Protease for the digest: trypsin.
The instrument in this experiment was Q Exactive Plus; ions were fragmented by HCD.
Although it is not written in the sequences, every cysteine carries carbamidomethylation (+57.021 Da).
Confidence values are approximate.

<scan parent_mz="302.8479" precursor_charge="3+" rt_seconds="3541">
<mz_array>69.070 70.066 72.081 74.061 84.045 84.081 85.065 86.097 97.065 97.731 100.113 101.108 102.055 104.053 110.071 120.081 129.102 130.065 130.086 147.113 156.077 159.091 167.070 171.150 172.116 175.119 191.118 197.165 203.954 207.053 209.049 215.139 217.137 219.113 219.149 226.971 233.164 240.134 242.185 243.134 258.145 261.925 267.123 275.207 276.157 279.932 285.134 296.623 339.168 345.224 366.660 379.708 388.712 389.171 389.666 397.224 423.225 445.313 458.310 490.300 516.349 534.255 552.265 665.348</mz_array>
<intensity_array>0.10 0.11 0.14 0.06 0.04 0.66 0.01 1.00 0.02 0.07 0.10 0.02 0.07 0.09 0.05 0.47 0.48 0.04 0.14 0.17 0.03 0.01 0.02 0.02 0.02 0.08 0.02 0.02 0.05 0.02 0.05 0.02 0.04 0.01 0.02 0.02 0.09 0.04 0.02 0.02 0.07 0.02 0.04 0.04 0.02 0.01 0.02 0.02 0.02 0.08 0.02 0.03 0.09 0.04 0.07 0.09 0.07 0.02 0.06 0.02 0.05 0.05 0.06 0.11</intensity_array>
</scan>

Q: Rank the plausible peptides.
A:
1) IKLEFEK [0.99]

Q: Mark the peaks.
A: 147.113 is y1 | 74.061 is y1²⁺ | 276.157 is y2 | 423.225 is y3 | 552.265 is y4 | 665.348 is y5 | 397.224 is y6²⁺ | 242.185 is b2 | 129.102 is y1-H2O | 130.086 is y1-NH3 | 258.145 is y2-H2O | 534.255 is y4-H2O | 388.712 is y6-NH3²⁺ | 215.139 is internal LE-CO | 243.134 is internal LE | 84.045 is imm(E-H2O) | 84.081 is imm(K-NH3) | 86.097 is imm(L/I) | 101.108 is imm(K) | 102.055 is imm(E) | 120.081 is imm(F)

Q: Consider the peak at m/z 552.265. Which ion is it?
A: m/z 552.265 is identified as y4, representing the last 4 residues (EFEK), charge 1+.

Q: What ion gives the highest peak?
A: The ion at m/z 86.097 is imm(L/I), corresponding to the immonium ion of leucine or isoleucine.